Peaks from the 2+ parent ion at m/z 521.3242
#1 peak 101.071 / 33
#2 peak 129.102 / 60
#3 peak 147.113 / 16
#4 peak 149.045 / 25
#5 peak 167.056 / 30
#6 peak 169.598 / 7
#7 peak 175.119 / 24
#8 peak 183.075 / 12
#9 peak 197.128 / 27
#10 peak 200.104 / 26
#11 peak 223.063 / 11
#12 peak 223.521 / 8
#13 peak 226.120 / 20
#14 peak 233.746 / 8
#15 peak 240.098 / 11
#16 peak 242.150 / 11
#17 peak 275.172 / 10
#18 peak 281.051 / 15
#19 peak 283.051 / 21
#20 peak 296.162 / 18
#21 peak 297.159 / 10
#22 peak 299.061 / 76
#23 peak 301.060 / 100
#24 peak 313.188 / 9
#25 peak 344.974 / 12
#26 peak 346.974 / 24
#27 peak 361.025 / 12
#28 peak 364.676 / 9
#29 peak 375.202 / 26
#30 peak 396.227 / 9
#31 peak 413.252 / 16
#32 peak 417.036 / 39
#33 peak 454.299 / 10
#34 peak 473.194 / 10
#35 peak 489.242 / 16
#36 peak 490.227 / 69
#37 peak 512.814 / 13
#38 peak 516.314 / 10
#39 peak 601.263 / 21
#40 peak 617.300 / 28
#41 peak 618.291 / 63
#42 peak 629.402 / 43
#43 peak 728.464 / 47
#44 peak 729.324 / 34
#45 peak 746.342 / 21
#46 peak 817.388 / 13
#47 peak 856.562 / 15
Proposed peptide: ANKVIQLQK 99%
Modifications: none
Precursor mass error: -0.4 ppm
Backbone bonds with an ion: 6 of 8
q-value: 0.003
Taxon: Saccharomyces cerevisiae
Order not fixed by the main ion series: A1-N2, Q6-L7
Fragment ions:
m/z 101.071: immonium Q
m/z 129.102: y1-H2O
m/z 147.113: y1
m/z 275.172: y2
m/z 297.159: b3-NH3
m/z 396.227: b4-NH3
m/z 413.252: b4
m/z 512.814: parent-NH3^2
m/z 516.314: y4
m/z 629.402: y5
m/z 728.464: y6
m/z 856.562: y7

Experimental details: The sample under study is from Saccharomyces cerevisiae. Sample details: material: mitochondria. Proteins were digested with trypsin. The instrument in this experiment was Orbitrap Exploris 480.